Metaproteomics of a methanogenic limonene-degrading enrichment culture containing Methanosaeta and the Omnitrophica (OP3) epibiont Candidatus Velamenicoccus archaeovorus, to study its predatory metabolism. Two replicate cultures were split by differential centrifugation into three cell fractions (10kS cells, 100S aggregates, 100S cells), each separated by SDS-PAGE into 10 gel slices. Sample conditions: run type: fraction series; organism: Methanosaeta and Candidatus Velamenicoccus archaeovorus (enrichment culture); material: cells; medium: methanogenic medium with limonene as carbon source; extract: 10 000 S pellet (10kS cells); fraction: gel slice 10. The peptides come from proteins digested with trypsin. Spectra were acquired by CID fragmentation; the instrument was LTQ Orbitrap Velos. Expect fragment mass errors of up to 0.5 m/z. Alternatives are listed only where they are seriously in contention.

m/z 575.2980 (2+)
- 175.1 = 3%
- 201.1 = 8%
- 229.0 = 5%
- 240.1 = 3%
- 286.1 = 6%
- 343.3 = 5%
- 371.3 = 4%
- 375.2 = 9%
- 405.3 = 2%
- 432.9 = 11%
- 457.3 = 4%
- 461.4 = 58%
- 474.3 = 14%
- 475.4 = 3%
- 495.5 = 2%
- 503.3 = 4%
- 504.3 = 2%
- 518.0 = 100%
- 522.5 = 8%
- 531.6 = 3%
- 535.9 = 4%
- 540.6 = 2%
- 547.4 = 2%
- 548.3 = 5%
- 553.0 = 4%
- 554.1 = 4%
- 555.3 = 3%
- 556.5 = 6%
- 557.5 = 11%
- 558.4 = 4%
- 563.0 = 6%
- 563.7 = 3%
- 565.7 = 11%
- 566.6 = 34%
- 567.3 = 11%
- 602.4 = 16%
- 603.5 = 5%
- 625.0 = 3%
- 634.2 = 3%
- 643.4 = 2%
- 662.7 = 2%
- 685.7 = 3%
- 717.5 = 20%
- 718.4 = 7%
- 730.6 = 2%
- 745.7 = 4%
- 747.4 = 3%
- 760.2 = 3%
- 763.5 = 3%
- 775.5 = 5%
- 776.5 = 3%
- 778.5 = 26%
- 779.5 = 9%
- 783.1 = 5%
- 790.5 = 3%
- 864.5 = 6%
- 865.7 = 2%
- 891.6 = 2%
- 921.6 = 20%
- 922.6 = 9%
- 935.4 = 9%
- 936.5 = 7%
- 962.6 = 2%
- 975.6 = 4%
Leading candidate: DLGFDKVAER (99%)
Mods: none | Formula: C50H80N14O17 | Monoisotopic mass: 1148.5826 Da | Mass error: -1.0 ppm | Matched intensity: 63% | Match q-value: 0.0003 | Observed mass: 1148.581 Da | Order taken from the database: A8-E9
Peak assignments:
- 518.0: y9^2+
- 461.4: y8^2+
- 566.6: prec-18^2+
- 717.5: y6
- 921.6: y8
- 602.4: y5
- 474.3: y4
- 432.9: y7^2+
- 375.2: y3
- 922.6: y8 13C
- 201.1: a2
- 718.4: y6 13C
- 864.5: y7
- 775.5: b7
- 603.5: y5 13C
- 548.3: b5
- 975.6: b9
- 457.3: y4-17
- 475.4: y4 13C
- 747.4: a7
- 776.5: b7 13C
- 865.7: y7 13C
- 405.3: a4